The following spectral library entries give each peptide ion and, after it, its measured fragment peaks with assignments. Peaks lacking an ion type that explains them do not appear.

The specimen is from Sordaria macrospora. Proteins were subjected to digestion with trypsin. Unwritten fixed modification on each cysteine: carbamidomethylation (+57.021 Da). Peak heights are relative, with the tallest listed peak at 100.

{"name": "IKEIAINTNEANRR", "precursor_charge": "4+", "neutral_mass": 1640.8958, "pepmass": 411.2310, "productMz": [175.119, 228.134, 258.654, 314.167, 371.229, 380.195, 430.720, 442.265, 478.735, 479.230, 499.271, 527.355, 535.277, 535.769, 555.350, 571.292, 628.316, 742.357, 974.476, 1087.560], "intensity": [8, 6, 5, 4, 5, 8, 19, 17, 16, 22, 6, 13, 5, 9, 24, 4, 5, 9, 100, 24], "ion": ["y(1)", "int IN", "y(4)^2", "y(5)-18^2", "b(3)", "y(6)^2", "y(7)^2", "b(8)^2", "y(8)-18^2", "y(8)-17^2", "y(4)-17", "a(5)", "y(9)-18^2", "y(9)-17^2", "b(5)", "y(10)-17^2", "y(5)-17", "y(6)-17", "y(8)", "y(9)"]}
Match confidence: firm

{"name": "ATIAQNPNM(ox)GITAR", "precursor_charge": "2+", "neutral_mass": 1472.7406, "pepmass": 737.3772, "productMz": [173.092, 175.119, 185.128, 200.103, 243.109, 246.155, 268.165, 286.177, 313.186, 314.145, 329.217, 339.203, 347.203, 357.215, 438.221, 467.258, 485.269, 517.308, 581.302, 582.285, 599.312, 664.344, 778.380, 811.442, 875.445, 925.482, 989.481, 1053.536, 1100.497, 1117.544, 1124.580, 1188.579], "intensity": [10, 7, 6, 11, 5, 5, 46, 15, 5, 6, 4, 3, 20, 16, 7, 3, 3, 12, 2, 6, 6, 5, 6, 71, 100, 34, 49, 20, 6, 23, 12, 17], "ion": ["b(2)", "y(1)", "int IA", "int AQ", "int QN", "y(2)", "b(3)-18", "b(3)", "int IAQ", "int AQN", "a(4)", "b(4)-18", "y(3)", "b(4)", "y(8)^2", "b(5)-18", "b(5)", "y(5)", "b(6)-18", "b(6)-17", "b(6)", "y(6)", "y(7)", "y(8)-64", "y(8)", "y(9)-64", "y(9)", "y(10)-64", "y(10)-17", "y(10)", "y(11)-64", "y(11)"]}
Match confidence: firm

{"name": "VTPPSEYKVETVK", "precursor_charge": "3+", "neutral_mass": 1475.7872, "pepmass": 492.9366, "productMz": [129.102, 130.086, 147.113, 173.128, 201.123, 246.180, 314.134, 347.227, 411.183, 426.230, 476.270, 541.790, 556.784, 574.250, 575.342, 581.310, 702.345, 703.430, 866.493, 995.536, 1082.573, 1102.574, 1130.560, 1179.627, 1258.677, 1276.675], "intensity": [12, 5, 10, 31, 19, 4, 2, 3, 4, 18, 4, 8, 3, 4, 7, 3, 5, 3, 12, 4, 10, 8, 4, 74, 9, 100], "ion": ["y(1)-18", "y(1)-17", "y(1)", "a(2)", "b(2)", "y(2)", "int PSE", "y(3)", "int PPSE", "y(11)^3", "y(4)", "y(9)^2", "b(10)-18^2", "int PPSEY", "y(5)", "y(10)-18^2", "int PPSEYK", "y(6)", "y(7)", "y(8)", "y(9)", "a(10)", "b(10)", "y(10)", "y(11)-18", "y(11)"]}
Match confidence: firm